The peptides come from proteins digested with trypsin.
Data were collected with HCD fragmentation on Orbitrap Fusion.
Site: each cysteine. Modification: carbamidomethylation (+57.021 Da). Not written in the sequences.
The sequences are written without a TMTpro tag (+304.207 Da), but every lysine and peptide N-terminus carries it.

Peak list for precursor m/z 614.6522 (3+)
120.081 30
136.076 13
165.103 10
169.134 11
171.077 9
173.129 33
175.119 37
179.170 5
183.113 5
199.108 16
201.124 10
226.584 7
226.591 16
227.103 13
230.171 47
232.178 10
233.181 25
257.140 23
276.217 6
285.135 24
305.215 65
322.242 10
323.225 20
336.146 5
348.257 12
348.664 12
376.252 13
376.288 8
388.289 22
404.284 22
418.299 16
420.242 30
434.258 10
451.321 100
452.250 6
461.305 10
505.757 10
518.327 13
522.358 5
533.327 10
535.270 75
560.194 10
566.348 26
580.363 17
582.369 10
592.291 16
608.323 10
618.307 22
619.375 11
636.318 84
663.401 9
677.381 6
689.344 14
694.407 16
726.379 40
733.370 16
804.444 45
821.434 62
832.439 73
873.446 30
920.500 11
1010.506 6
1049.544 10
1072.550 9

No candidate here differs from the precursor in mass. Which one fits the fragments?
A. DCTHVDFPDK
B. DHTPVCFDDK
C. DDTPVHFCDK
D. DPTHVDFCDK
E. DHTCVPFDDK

Answer C: DDTPVHFCDK.

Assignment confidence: very high
Peaks accounted for: 451.321 is y1, 636.318 is b3, 535.270 is b2, 832.439 is b5, 305.215 is tag ion, 804.444 is a5, 726.379 is y3, 120.081 is imm(F), 420.242 is b1, 873.446 is y4, 566.348 is y2, 285.135 is HF internal, 257.140 is HF-CO internal, 618.307 is b3-H2O, 733.370 is b4, 199.108 is TP internal, 608.323 is a3, 560.194 is HFCD internal, 505.757 is y5 2+, 1010.506 is y5
Likely also present: VGGTSDVEVNEK (3+), giving 461.305 is b2, 518.327 is b3, 580.363 is y2, 619.375 is b4, 694.407 is y3, 821.434 is b6, 920.500 is b7, 1049.544 is b8